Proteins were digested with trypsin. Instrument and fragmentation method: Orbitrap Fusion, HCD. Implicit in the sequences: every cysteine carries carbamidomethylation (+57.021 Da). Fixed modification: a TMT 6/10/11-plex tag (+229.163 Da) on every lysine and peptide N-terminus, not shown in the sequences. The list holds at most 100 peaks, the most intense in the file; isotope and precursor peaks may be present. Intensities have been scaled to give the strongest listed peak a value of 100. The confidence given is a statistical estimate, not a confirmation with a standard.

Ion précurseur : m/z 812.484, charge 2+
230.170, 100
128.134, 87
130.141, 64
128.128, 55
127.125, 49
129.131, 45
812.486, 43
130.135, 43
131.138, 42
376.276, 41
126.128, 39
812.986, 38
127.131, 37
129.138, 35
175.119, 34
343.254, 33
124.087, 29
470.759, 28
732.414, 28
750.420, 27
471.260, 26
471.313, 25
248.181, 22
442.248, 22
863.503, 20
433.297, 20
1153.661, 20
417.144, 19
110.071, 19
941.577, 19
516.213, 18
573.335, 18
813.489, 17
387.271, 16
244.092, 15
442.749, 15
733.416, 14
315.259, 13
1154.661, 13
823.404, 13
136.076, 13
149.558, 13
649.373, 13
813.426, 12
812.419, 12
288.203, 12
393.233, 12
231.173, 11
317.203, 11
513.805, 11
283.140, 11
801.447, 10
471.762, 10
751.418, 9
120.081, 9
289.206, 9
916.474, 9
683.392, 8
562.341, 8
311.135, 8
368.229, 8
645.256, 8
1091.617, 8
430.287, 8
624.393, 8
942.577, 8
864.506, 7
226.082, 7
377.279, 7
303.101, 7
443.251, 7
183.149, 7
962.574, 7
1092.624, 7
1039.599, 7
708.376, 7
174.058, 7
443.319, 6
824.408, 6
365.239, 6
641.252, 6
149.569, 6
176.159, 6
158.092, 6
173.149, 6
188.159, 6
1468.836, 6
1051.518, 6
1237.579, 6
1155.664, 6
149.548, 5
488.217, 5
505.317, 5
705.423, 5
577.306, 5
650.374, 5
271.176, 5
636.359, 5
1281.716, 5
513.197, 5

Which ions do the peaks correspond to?
reporter at 126.128; reporter at 127.125; reporter at 127.131; reporter at 128.128; reporter at 128.134; reporter at 129.131; reporter at 129.138; reporter at 130.135; reporter at 130.141; reporter at 131.138; y1-NH3 at 158.092; y1 at 175.119; intact tag at 230.170; intact tag isotope at 231.173; y2-NH3 at 271.176; y2 at 288.203; a1 at 315.259; b1 at 343.254; y3-NH3 at 368.229; a2 at 443.319; b2 at 471.313; b4 at 683.392; parent^2 at 812.486; parent^2 isotope at 812.986; parent^2 2nd isotope at 813.489; y9 at 941.577; y9 isotope at 942.577; b8 at 1039.599; y11 at 1153.661; y11 isotope at 1154.661; y11 2nd isotope at 1155.664; y12 at 1281.716

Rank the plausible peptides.
* LQPDGSLVISPLR	almost certain

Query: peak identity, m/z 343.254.
The signal at m/z 343.254 is annotated b1: the first residue (L), charge 1+.

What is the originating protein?
Papilin (A0A8D0TYZ0), residues 971 to 983; the same sequence is also encoded elsewhere (other genes: 9).